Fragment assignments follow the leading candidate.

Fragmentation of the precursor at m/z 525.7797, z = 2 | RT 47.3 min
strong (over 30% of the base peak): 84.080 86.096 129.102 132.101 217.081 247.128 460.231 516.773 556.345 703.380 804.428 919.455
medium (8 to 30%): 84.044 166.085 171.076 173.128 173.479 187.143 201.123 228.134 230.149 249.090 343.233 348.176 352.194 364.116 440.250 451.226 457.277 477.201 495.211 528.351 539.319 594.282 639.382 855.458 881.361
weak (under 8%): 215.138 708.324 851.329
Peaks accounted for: y1 = 132.101, y2 = 247.128, y3 = 348.176, y4 = 495.211, y5 = 594.282, y6 = 708.324, b2 = 230.149, b3 = 343.233, b4 = 457.277, b5 = 556.345, b6 = 703.380, b6 2+ = 352.194, b7 = 804.428, b8 = 919.455, b8 2+ = 460.231, y4-H2O = 477.201, b4-NH3 = 440.250, b5-NH3 = 539.319, b6-CH4SO = 639.382, b8-CH4SO = 855.458, b8-H2O 2+ = 451.226, a5 = 528.351, precursor-H2O 2+ = 516.773, int TL-CO = 187.143, int TL = 215.138, int TD = 217.081, int LN = 228.134, int M[+15.9949]T = 249.090, int M[+15.9949]TD = 364.116, immonium K-NH3 = 84.080, immonium L/I = 86.096
Candidate peptides:
1) KTLNVM[+15.9949]TDL, probability 0.99
PTMs: oxidation on M6; Chemical formula: C44H79N11O16S; Error: +2.0 ppm; Matched intensity: 89%; Cleavages seen: 7 of 8; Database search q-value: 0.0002; Organism: Homo sapiens; Observed mass: 1049.545 Da

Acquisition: Organism: Homo sapiens. Experimental condition: run type: fraction series; strain: SK-N-MC expressing HLA-A*02:01; material: cells; health: Ewing sarcoma; treatment: interferon gamma; dose: 100 IU/mL; time: 24 h; extract: HLA class I peptides (bb7.2 immunoprecipitation); fraction: 2. Prep note: protease digestion skipped. Setup: Orbitrap Fusion, HCD.